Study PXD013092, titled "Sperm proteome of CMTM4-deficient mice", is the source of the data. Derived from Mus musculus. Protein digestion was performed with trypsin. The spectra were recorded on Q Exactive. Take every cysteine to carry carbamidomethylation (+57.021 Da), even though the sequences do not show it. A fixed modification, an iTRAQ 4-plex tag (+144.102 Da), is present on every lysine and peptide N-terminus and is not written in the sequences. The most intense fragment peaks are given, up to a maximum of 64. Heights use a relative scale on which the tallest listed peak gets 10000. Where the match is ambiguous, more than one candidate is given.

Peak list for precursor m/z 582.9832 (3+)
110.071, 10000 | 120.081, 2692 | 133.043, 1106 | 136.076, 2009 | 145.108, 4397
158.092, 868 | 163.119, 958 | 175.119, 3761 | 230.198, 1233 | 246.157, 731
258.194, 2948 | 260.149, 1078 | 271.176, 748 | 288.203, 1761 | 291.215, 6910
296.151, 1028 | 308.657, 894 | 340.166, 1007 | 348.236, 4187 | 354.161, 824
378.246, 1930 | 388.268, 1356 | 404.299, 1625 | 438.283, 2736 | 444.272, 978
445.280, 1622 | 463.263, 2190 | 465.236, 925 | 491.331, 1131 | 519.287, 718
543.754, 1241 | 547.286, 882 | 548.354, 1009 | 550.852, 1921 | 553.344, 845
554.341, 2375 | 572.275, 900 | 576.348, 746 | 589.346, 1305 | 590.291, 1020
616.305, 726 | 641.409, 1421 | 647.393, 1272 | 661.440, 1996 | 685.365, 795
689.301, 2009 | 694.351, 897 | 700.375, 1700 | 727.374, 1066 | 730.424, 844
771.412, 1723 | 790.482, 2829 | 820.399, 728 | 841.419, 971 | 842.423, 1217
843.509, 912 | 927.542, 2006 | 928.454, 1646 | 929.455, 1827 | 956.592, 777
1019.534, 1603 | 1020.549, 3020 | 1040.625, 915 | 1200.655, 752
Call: AHGHCLHEIFLLR, 0.99
Modifications: only the fixed ones
Elemental formula: C76[13C]3H123N24[15N]O18S
Precursor error: +0.5 ppm
Source protein: Alkyldihydroxyacetonephosphate synthase, peroxisomal (Agps, Q8C0I1)
Position in protein: 173-185
Taxon: Mus musculus
Neutral mass: 1745.928 Da
Fragment matches: immonium H = 110.071, immonium F = 120.081, immonium C(cam) = 133.043, cleaved tag = 145.108, y1-NH3 = 158.092, y1 = 175.119, y2-NH3 = 271.176, y2 = 288.203, b5^2 = 354.161, a4 = 519.287, b8^2 = 543.754, b4 = 547.286, y4 = 548.354, y5 = 661.440, b5-H2O = 689.301, y6 = 790.482, b6 = 820.399, y7 = 927.542, y8 = 1040.625, y9 = 1200.655